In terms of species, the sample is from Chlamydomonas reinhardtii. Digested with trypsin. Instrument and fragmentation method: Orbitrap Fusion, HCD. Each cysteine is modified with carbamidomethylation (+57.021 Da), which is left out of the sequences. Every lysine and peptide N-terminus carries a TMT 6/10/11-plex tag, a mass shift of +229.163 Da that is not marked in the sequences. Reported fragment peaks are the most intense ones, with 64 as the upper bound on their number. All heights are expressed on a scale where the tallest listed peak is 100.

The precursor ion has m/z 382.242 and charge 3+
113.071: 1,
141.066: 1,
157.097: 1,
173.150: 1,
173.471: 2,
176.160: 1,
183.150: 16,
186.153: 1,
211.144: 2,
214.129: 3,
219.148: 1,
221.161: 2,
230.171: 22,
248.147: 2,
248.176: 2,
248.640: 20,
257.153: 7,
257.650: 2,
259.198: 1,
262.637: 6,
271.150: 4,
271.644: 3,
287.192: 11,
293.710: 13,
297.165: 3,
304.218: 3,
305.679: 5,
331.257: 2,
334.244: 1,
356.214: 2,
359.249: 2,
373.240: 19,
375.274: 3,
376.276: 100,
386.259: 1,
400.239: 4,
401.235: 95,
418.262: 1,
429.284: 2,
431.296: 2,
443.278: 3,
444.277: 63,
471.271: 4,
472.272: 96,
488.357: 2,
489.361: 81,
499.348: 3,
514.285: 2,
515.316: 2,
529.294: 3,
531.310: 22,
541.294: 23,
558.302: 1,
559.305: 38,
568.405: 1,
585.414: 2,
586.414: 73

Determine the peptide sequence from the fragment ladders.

Since the precursor at m/z 382.242 has charge 3+, its neutral mass is 1143.704 Da.

With water plus a proton (19.018) as the starting point, the y ladder from the C-terminus reads:
y1 376.276: +357.258 = K(+229.16)
y2 489.361: +113.085 = L/I
y3 586.414: +97.053 = P
Difference between MH+ and the last y ion: 558.30 = residues not identified by this step

b ions: N-terminus first, starting mass one proton (1.007):
b1 287.192: +286.185 = G with the terminal +229.16
b2 401.235: +114.043 = N
b3 472.272: +71.037 = A
b4 559.305: +87.033 = S
From the last b ion up to MH+ less water: 567.40 = residues not identified by this step

The peptide comes out as GNASPLK, calculated mass 1143.702 Da. The ladders do not distinguish L from I.

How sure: near certain, 99%
Fragment ions: 376.276 is y1; 489.361 is y2; 586.414 is y3; 293.710 is y3++; 287.192 is b1; 401.235 is b2; 472.272 is b3; 559.305 is b4; 359.249 is y1-NH3; 568.405 is y3-H2O; 541.294 is b4-H2O; 259.198 is a1; 373.240 is a2; 444.277 is a3; 531.310 is a4; 183.150 is internal PL-CO; 211.144 is internal PL; 230.171 is cleaved tag